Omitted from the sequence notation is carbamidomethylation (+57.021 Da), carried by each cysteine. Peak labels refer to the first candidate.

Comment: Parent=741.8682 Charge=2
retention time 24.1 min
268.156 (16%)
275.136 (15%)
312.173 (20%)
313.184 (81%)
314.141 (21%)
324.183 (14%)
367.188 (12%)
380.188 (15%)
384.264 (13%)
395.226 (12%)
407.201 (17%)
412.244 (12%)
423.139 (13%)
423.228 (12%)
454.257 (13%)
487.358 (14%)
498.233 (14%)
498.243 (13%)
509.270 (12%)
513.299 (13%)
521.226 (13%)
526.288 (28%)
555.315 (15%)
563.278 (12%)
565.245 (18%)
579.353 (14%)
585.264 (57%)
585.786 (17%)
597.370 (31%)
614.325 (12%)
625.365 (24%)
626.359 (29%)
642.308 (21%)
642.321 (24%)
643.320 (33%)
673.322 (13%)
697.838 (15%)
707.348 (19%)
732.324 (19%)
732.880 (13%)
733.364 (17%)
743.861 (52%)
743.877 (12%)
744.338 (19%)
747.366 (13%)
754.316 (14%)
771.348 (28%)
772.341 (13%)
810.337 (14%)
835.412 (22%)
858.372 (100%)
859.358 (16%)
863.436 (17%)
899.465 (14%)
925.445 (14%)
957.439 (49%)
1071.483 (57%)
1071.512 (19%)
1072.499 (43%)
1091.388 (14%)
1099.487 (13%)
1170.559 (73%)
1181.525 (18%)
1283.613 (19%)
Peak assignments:
312.173 → y(2)
498.243 → y(4)
585.264 → y(5)
771.348 → y(6)
858.372 → y(7)
957.439 → y(8)
1071.483 → y(9)
1170.559 → y(10)
585.786 → y(10)^2+
1283.613 → y(11)
642.321 → y(11)^2+
313.184 → b(3)
412.244 → b(4)
526.288 → b(5)
625.365 → b(6)
754.316 → y(6)-NH3
697.838 → y(12)-NH3^2+
395.226 → b(4)-NH3
509.270 → b(5)-NH3
732.880 → p-H2O^2+
733.364 → p-NH3^2+
Ranked matches:
1) AQIVNVSWSADHR [very strong, 99%]
Modifications: none
Calculated mass: 1481.7375 Da
Precursor error: -10.6 ppm
Bond coverage: 9 of 12
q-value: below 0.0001
Neutral mass: 1481.722 Da

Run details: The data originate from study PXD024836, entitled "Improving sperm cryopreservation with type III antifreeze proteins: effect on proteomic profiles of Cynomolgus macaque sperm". Sample details: organism: Macaca fascicularis; material: sperm. The digestion used trypsin. Data acquired on timsTOF Pro.